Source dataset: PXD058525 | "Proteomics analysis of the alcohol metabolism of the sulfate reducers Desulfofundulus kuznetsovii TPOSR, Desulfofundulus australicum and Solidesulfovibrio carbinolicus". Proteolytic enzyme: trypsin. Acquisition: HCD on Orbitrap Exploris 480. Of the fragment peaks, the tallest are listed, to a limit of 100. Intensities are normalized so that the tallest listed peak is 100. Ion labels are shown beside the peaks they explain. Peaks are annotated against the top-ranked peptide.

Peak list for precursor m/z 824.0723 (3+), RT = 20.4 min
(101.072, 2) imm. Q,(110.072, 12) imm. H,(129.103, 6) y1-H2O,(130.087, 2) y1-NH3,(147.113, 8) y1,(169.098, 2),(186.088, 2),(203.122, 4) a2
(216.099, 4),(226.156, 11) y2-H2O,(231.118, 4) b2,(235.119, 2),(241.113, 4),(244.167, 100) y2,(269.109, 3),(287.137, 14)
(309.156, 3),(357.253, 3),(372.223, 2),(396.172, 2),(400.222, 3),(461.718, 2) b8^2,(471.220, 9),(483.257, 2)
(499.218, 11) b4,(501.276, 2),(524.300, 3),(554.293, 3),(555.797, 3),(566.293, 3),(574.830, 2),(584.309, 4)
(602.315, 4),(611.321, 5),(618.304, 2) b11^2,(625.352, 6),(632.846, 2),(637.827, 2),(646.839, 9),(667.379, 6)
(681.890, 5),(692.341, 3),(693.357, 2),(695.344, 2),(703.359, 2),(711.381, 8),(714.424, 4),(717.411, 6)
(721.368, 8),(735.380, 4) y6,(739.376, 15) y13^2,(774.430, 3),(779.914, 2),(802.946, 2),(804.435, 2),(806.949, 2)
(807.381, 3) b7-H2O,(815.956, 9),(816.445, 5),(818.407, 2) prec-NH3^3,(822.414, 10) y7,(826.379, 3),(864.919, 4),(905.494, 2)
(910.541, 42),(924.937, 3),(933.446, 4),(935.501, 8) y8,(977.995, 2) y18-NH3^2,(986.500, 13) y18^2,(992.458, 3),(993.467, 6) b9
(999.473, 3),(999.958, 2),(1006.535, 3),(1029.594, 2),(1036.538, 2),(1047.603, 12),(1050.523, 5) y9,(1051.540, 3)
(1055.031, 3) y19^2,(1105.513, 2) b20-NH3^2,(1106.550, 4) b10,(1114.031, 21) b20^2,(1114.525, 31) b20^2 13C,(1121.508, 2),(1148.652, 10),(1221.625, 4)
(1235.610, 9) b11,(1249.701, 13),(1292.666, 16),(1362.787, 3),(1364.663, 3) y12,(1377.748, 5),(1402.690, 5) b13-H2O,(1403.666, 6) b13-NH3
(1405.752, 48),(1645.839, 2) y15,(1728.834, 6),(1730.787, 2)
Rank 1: MVMHPTQPALEGQDISGYRDPK
ID confidence: high, 99%
Also possible: n/a
Mods: none
Chemical formula: C106H168N30O34S2
Calculated mass: 2469.1781 Da
Explained intensity: 46%
Cleavages seen: 14 of 21
From protein: Chemotaxis protein (C3Y92_18245, A0A4P6HP75)
Position in protein: 146-167
Neutral mass: 2469.195 Da
Order not fixed by the main ion series: M1-V2, P5-Q7, G12-Q13, G17-D20